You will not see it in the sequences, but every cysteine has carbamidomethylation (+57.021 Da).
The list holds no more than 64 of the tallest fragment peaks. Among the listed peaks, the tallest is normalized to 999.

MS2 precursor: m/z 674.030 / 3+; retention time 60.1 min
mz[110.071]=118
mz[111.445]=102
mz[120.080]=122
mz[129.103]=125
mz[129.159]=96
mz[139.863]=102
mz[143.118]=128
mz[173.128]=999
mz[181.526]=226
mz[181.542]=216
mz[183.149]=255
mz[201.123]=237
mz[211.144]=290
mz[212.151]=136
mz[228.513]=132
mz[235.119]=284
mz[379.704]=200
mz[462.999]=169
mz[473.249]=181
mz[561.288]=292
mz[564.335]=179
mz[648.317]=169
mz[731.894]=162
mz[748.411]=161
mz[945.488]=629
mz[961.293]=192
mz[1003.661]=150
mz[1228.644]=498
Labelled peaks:
561.29 → y5
648.32 → y6 +S
945.49 → y9 +PSL
473.25 → y9^2
1228.64 → y12 +PSV
201.12 → b2 +TV
129.10 → y1-H2O
173.13 → a2
183.15 → PL-CO internal
211.14 → PL internal
235.12 → PH internal
110.07 → H immonium
120.08 → F immonium
Best hit: TVPLFPHPSVPSLSPTESK
How sure: 90%
Molecular formula: C93H146N22O28 | Intensity explained: 64% | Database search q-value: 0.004 | Protein: Pleckstrin homology domain-containing family A member 7 (Plekha7, Q3UIL6) | Organism: Mus musculus | Precursor neutral mass: 2019.068 Da

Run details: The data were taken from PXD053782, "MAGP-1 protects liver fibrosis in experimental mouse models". The sample was sourced from Mus musculus. Conditions of this sample: material: liver extracellular matrix scaffold; genotype: wild type (Mfap2+/+ littermate); treatment: carbon tetrachloride (CCl4) injection; time: 8 weeks of CCl4; extract: decellularized insoluble matrix, in-solution digest. Proteins were subjected to digestion with trypsin. Acquisition details: instrument LTQ Orbitrap Elite, fragmentation HCD.